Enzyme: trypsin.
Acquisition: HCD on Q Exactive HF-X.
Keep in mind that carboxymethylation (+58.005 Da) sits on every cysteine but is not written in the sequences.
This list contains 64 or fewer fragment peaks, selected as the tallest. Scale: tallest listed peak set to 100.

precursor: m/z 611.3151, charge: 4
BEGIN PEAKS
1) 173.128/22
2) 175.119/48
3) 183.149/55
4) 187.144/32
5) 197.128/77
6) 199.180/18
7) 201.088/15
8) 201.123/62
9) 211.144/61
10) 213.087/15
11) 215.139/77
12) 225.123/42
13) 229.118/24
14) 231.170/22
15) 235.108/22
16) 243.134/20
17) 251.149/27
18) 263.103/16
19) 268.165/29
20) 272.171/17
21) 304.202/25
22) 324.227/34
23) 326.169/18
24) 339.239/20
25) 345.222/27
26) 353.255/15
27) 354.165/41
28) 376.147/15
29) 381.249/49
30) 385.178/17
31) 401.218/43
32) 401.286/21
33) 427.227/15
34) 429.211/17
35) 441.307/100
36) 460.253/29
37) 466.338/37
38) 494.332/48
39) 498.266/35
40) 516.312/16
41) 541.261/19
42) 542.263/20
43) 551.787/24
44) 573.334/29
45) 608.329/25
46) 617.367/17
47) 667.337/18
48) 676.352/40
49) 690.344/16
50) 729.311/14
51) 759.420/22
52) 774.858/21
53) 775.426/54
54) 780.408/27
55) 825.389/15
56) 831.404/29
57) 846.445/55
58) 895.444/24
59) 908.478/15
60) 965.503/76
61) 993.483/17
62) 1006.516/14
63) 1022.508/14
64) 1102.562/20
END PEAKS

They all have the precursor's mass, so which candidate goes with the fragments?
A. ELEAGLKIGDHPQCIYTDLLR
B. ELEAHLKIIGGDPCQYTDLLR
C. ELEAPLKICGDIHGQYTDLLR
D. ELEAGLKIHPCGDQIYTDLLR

Which one? C, ELEAPLKICGDIHGQYTDLLR.

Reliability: very strong
Annotation: a2+ = 215.139, y8+ = 965.503, y1+ = 175.119, b2-H2O+ = 225.123, b3-H2O+ = 354.165, y14++ = 831.404, y10++ = 608.329, y9++ = 551.787, y15++ = 895.444, y13++ = 774.858, y3+ = 401.286, y9+ = 1102.562, internal PLK = 339.239, b2+ = 243.134, y17+++ = 667.337, y5+ = 617.367, y4+ = 516.312, y7+ = 908.478